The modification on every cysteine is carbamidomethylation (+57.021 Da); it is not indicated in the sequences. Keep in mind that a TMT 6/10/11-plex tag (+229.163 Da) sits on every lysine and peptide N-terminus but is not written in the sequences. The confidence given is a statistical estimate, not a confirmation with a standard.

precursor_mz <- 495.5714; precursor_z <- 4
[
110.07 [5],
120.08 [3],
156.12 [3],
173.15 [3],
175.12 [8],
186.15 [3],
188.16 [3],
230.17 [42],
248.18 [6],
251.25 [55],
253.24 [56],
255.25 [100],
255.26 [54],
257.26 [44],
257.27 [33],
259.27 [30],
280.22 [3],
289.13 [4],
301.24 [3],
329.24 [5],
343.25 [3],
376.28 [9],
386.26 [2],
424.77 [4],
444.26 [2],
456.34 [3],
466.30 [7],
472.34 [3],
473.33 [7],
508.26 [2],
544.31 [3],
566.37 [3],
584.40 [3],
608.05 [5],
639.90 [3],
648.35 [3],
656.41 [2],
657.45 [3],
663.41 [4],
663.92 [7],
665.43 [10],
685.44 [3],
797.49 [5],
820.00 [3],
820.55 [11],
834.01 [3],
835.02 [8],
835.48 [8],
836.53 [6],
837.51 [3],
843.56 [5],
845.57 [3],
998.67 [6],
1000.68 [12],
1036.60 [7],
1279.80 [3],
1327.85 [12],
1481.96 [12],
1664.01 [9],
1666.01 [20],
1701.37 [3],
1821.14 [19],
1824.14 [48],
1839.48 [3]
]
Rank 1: KNFMGPLKK
Confidence in the match: high, 90%
Mods: only the fixed ones; Chemical formula: C81[13C]16H163N17[15N]4O19S; Backbone bonds with an ion: 5 of 8; Species: Cyprinodon variegatus
Explained peaks:
230.17	intact tag
1000.68	y5
820.55	a3
376.28	y1
1036.60	b5
424.77	b3^2+
472.34	y4^2+
639.90	y7^2+
566.37	y6^2+
120.08	imm(F)

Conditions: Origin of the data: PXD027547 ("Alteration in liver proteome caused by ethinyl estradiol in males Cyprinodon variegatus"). Material from Cyprinodon variegatus was analysed. Sample conditions: run type: fraction series; material: liver; sex: male; TMT mix: 5 ethinyl estradiol 100 ng/L pools and 5 solvent control (DMSO) pools; time: 7 days exposure. Digested with trypsin. Instrument = LTQ Orbitrap Elite.